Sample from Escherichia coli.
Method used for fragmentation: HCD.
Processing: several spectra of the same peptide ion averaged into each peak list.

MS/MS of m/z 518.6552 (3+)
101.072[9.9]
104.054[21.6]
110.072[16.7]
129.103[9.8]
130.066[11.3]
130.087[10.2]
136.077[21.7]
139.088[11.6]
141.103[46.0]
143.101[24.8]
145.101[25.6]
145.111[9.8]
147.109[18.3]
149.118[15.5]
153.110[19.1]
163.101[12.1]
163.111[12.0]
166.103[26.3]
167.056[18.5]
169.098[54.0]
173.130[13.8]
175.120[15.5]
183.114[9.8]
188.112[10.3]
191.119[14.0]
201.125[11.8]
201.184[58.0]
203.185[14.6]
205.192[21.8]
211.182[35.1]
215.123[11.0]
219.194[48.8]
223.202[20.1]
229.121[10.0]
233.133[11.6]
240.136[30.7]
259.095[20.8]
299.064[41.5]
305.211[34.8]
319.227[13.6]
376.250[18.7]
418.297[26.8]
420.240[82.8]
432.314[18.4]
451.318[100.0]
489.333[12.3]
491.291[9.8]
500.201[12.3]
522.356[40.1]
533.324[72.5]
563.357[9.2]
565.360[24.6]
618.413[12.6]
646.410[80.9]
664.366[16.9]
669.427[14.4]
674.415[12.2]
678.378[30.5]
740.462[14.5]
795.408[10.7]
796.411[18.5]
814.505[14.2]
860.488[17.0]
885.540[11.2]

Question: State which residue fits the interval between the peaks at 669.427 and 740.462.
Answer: Here the gap is 71.035, a match for alanine (A) with its residue mass of 71.037.

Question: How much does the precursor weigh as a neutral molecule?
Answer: Neutral mass: 1552.944 Da; formula: (m/z − 1.00728) × 3.

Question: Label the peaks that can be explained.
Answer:
451.318 → y1
420.240 → b1
646.410 → b3
533.324 → b2
522.356 → y2
305.211 → cleaved tag
240.136 → internal-PAA
740.462 → y4
669.427 → y3
814.505 → b5
618.413 → a3
885.540 → b6

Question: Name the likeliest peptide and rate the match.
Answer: [+304.2054]-N[+0.9840]LLPAAFAK[+304.2054] [0.99]